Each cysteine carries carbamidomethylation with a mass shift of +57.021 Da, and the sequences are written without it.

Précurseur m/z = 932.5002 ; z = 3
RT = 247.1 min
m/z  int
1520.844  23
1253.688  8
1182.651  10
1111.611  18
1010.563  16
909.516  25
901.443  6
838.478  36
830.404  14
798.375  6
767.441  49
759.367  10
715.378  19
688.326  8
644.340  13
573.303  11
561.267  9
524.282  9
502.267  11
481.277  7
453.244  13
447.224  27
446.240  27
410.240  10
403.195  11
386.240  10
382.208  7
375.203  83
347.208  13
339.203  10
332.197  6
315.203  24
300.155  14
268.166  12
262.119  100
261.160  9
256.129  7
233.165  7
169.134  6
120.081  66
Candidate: (+43.01)-AFLADPSAFVAAAPVAAATTAAPAAAAAPAK - 90%
Modified residues: carbamylation on the N-terminus
Elemental formula: C127H199N33O38
Order not fixed by the main ion series: A1-F2, P6-A13, P14-A16, P23-A27, P29-K31
Annotated peaks:
262.119 b(2)
375.203 b(3)
120.081 immonium F
767.441 y(9)
838.478 y(10)
446.240 b(4)
447.224 internal FLAD
909.516 y(11)
315.203 y(3)
1520.844 y(18)
1111.611 y(13)
1010.563 y(12)
300.155 internal LAD
453.244 internal PAAAAA
347.208 a(3)
268.166 internal APV
502.267 internal PSAFV
403.195 internal PSAF
573.303 internal PSAFVA
386.240 y(4)
1182.651 y(14)
339.203 internal AAPV
410.240 internal PVAAA
561.267 b(5)
261.160 internal FL
1253.688 y(15)
233.165 internal FL-28
382.208 internal PAAAA
256.129 internal PSA
798.375 b(8)-18
332.197 internal FLA

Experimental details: Species of origin: Homo sapiens. Digestion was done with trypsin. Fragmented by HCD.